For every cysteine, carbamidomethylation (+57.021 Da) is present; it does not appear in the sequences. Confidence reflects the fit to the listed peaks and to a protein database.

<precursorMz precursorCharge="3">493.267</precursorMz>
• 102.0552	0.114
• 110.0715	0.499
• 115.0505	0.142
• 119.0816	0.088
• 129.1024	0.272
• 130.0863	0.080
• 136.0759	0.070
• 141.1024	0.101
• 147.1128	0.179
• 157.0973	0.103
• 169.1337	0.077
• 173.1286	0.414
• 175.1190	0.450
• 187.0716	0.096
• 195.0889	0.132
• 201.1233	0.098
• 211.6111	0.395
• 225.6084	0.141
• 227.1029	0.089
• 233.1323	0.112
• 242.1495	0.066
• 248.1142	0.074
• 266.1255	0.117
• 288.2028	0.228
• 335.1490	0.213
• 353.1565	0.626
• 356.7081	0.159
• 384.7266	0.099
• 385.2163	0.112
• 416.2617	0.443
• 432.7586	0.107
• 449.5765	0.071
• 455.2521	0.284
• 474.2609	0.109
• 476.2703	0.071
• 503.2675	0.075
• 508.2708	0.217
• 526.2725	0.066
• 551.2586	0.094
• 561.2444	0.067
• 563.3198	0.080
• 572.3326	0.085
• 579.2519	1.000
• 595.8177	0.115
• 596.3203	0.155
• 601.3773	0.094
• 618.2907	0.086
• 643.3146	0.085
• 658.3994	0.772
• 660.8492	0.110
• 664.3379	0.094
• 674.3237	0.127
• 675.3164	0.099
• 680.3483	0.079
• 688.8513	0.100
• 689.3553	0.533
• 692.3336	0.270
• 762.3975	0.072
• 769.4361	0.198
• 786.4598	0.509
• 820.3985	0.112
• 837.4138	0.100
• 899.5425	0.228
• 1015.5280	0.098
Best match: HGASPELQK[GG]QIR - almost certain
Calculated mass: 1476.7797 Da; Cleavages seen: 10 of 11; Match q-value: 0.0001; Residues the ladder does not order: H1-G2
Labelled peaks:
imm. E 102.0552
imm. H 110.0715
y1 175.1190
b2 195.0889
b5^2+ 225.6084
internal PE 227.1029
internal LQ 242.1495
b3-H2O 248.1142
b3 266.1255
y2 288.2028
b4-H2O 335.1490
b4 353.1565
y5-NH3^2+ 385.2163
y3 416.2617
a6 551.2586
b6-H2O 561.2444
y8^2+ 563.3198
b6 579.2519
y4 658.3994
a7 664.3379
b7-H2O 674.3237
b7 692.3336
y5-NH3 769.4361
y5 786.4598
b8 820.3985
y6 899.5425

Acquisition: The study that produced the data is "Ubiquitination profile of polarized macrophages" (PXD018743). The sample originates from Mus musculus. Sample details: material: macrophages; treatment: vehicle (PBS); extract: K-ε-GG ubiquitin remnant peptide enrichment. Enzymatic digestion was performed using trypsin. The fragmentation method was HCD, and the measurements were made on Q Exactive.